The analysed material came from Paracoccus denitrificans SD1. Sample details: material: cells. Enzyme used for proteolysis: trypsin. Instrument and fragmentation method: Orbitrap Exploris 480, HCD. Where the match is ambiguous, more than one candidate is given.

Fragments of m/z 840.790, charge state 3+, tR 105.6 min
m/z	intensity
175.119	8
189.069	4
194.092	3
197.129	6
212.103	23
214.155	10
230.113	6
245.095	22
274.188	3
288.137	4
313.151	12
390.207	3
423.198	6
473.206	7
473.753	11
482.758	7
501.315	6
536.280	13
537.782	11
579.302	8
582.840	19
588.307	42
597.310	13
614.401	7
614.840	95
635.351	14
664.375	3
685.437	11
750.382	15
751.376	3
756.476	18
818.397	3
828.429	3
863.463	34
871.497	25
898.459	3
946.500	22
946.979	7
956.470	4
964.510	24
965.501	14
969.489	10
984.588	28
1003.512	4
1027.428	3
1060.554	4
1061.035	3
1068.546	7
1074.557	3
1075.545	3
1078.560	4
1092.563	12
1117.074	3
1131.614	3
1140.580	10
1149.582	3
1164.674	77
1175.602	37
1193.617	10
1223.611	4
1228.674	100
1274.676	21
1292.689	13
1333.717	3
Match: N[+0.9840]GIHIVDLTQTVPM[+15.9949]LDAALQVVR [high]
Modifications: deamidation on N1 and oxidation on M14
Matched intensity: 85%
Bonds covered: 19 of 22
Species: Paracoccus denitrificans
Neutral mass: 2519.348 Da
Order taken from the database: N1-H4
Fragment matches:
- 175.119: y(1)
- 197.129: internal VP
- 212.103: b(4)++
- 230.113: internal TQ
- 245.095: internal PM[+15.9949]
- 274.188: y(2)
- 423.198: b(4)
- 473.206: internal PM[+15.9949]LD
- 473.753: b(9)-H2O++
- 482.758: b(9)++
- 501.315: y(4)
- 536.280: b(5)
- 537.782: b(10)-H2O++
- 582.840: y(11)-CH4SO++
- 588.307: b(11)-H2O++
- 597.310: b(11)++
- 614.401: y(5)
- 614.840: y(11)++
- 635.351: b(6)
- 664.375: y(12)++
- 685.437: y(6)
- 750.382: b(7)
- 756.476: y(7)
- 863.463: b(8)
- 871.497: y(8)
- 946.500: b(9)-H2O
- 964.510: b(9)
- 984.588: y(9)
- 1074.557: b(20)++
- 1075.545: b(10)-NH3
- 1092.563: b(10)
- 1131.614: y(10)
- 1164.674: y(11)-CH4SO
- 1175.602: b(11)-H2O
- 1193.617: b(11)
- 1228.674: y(11)
- 1274.676: b(12)-H2O
- 1292.689: b(12)